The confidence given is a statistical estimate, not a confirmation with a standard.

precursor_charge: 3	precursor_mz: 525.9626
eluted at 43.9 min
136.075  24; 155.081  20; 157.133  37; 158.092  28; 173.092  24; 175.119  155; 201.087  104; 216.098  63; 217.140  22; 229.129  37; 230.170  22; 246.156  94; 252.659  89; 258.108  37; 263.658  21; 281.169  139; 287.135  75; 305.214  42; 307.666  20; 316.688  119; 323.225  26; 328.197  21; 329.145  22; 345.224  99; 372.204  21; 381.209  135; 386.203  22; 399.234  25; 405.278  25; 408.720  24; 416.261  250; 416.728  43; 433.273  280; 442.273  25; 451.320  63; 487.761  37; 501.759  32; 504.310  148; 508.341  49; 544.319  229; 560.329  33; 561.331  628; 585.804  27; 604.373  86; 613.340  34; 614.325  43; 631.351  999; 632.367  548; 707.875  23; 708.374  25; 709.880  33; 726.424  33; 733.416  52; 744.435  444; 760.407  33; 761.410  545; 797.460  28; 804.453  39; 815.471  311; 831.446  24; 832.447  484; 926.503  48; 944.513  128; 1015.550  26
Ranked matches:
- (+304.21)-QAGAEALSQAVAR (99%)
Modifications: a TMTpro tag on the N-terminus
Elemental formula: C60[13C]7H115N19[15N]2O22
Theoretical neutral mass: 1574.8701 Da
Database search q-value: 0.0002
Taxon: Homo sapiens
Observed mass: 1574.866 Da
Residues the ladder does not order: none
Fragment ions:
136.075  24 (?); 155.081  20 (?); 157.133  37 (?); 158.092  28 (y1-NH3); 173.092  24 (AE-CO internal); 175.119  155 (y1); 201.087  104 (AE internal); 216.098  63 (SQ internal); 217.140  22 (?); 229.129  37 (y2-NH3); 230.170  22 (?); 246.156  94 (y2); 252.659  89 (?); 258.108  37 (GAE internal); 263.658  21 (?); 281.169  139 (?); 287.135  75 (SQA internal); 305.214  42 (cleaved tag); 307.666  20 (y6-NH3^2); 316.688  119 (?); 323.225  26 (?); 328.197  21 (y3-NH3); 329.145  22 (AGAE internal); 345.224  99 (y3); 372.204  21 (?); 381.209  135 (?); 386.203  22 (SQAV internal); 399.234  25 (y4-NH3); 405.278  25 (a1); 408.720  24 (?); 416.261  250 (y4); 416.728  43 (?); 433.273  280 (b1); 442.273  25 (?); 451.320  63 (?); 487.761  37 (?); 501.759  32 (?); 504.310  148 (b2); 508.341  49 (?); 544.319  229 (y5); 560.329  33 (?); 561.331  628 (b3); 585.804  27 (?); 604.373  86 (a4); 613.340  34 (y6-H2O); 614.325  43 (y6-NH3); 631.351  999 (y6); 632.367  548 (b4); 707.875  23 (?); 708.374  25 (?); 709.880  33 (?); 726.424  33 (y7-H2O); 733.416  52 (a5); 744.435  444 (y7); 760.407  33 (?); 761.410  545 (b5); 797.460  28 (y8-H2O); 804.453  39 (a6); 815.471  311 (y8); 831.446  24 (?); 832.447  484 (b6); 926.503  48 (y9-H2O); 944.513  128 (y9); 1015.550  26 (y10)

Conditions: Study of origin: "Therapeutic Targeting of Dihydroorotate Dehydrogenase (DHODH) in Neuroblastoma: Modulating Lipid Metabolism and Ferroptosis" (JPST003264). This one is from Homo sapiens. Proteins were cut into peptides with trypsin. The instrument in this experiment was Orbitrap Fusion Lumos; ions were fragmented by HCD.